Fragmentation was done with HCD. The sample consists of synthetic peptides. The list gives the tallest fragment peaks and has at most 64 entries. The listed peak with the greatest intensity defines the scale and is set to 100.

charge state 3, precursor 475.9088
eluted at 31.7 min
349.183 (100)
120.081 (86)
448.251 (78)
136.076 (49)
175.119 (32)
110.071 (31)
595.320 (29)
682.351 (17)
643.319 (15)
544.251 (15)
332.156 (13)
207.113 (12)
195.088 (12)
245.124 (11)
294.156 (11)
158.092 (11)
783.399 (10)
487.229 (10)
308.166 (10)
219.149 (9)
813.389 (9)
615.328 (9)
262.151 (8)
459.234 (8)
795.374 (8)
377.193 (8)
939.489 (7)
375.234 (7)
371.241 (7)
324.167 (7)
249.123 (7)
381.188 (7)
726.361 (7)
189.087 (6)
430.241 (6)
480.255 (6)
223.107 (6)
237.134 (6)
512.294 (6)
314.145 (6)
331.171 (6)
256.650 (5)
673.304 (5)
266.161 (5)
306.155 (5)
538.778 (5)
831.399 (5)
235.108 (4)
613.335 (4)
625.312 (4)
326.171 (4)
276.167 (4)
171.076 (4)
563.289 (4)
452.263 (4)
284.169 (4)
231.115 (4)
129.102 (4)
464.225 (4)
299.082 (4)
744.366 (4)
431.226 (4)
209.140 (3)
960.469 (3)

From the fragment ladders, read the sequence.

The 3+ precursor at m/z 475.9088 corresponds to a neutral mass of 1424.705 Da.

Here is the y series, read from the C-terminus and starting from water plus a proton (19.018):
y1 175.119: +156.101 = R
y2 262.151: +87.032 = S
y3 349.183: +87.032 = S
y4 448.251: +99.068 = V
y5 595.320: +147.069 = F
y6 682.351: +87.031 = S
y7 783.399: +101.048 = T
y? 939.489: +156.090 = maybe R, or G + V; order not shown
End of the y ladder to MH+: 486.22 = an unresolved gap

b ions in order from the N-terminus, measured from a proton (1.007):
b? 487.229: +486.222 = an unresolved gap
b? 544.251: +57.022 = G
b? 643.319: +99.068 = V
b? 744.366: +101.047 = T
b? 831.399: +87.033 = S

Combined: [gap 486.222]GVTSFVSSR. These steps give only the mass of each gap.

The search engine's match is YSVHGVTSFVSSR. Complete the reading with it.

YSVH weighs 486.223, for the gap of 486.222.
Total: 1424.705 Da calculated, 1424.705 Da from the precursor.

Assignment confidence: 99%
Assigned peaks: imm. H (110.07); imm. F (120.08); imm. Y (136.08); y1-NH3 (158.09); internal TS-H2O (171.08); y1 (175.12); internal TS (189.09); internal HG (195.09); internal SF-CO (207.11); internal VH-CO (209.14); a2 (223.11); internal SF (235.11); internal VH (237.13); y2-NH3 (245.12); y2 (262.15); internal VHG (294.16); internal SVH-H2O (306.16); internal SVH (324.17); y3-H2O (331.17); y3 (349.18); internal SVHG (381.19); y4-H2O (430.24); y4-NH3 (431.23); y4 (448.25); a4 (459.23); b4 (487.23); y10++ (538.78); b5 (544.25); y5 (595.32); a6 (615.33); b6-H2O (625.31); b6 (643.32); y6 (682.35); b7-H2O (726.36); b7 (744.37); y7 (783.40); b8-H2O (813.39); b8 (831.40); y9 (939.49)